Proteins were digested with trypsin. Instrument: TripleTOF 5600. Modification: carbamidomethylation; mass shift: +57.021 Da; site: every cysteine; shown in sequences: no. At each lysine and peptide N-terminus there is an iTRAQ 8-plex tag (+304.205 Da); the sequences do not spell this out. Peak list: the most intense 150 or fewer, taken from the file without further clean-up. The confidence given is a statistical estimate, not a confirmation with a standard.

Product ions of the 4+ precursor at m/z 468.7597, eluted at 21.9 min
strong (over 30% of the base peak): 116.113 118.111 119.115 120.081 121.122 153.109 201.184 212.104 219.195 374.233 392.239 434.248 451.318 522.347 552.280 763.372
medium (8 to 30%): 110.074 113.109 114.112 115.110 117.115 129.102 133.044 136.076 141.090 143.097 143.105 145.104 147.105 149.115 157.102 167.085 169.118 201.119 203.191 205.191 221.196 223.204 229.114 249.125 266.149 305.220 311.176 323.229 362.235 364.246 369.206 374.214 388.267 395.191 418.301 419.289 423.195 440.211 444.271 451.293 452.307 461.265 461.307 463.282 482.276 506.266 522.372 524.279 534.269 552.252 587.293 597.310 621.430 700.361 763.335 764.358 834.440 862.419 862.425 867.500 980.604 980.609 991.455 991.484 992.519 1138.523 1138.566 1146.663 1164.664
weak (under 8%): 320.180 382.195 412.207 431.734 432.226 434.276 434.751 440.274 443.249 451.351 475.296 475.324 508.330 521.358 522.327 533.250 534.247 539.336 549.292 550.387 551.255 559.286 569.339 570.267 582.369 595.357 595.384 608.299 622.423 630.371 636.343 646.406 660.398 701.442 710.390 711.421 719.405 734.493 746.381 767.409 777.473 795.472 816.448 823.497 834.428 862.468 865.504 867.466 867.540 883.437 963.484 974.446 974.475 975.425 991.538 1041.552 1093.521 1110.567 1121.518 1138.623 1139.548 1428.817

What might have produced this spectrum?
SCPNVEFIVAK (99%)

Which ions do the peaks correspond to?
| m/z | ion |
|---|---|
| 113.11 | reporter |
| 114.11 | reporter |
| 115.11 | reporter |
| 116.11 | reporter |
| 117.12 | reporter |
| 118.11 | reporter |
| 119.12 | reporter |
| 121.12 | reporter |
| 133.04 | immonium C(cam) |
| 364.25 | a1 |
| 392.24 | b1 |
| 440.21 | PNVE internal |
| 451.32 | y1 |
| 522.35 | y2 |
| 524.28 | a2 |
| 534.27 | b2-H2O |
| 552.28 | b2 |
| 621.43 | y3 |
| 763.37 | b4 |
| 862.43 | b5 |
| 963.48 | a6 |
| 974.45 | b6-NH3 |
| 991.48 | b6 |
| 1121.52 | b7-NH3 |
| 1138.57 | b7 |

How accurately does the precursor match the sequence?
Compared with the calculated m/z (468.7682), the error amounts to -18.1 ppm.

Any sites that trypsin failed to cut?
No, none.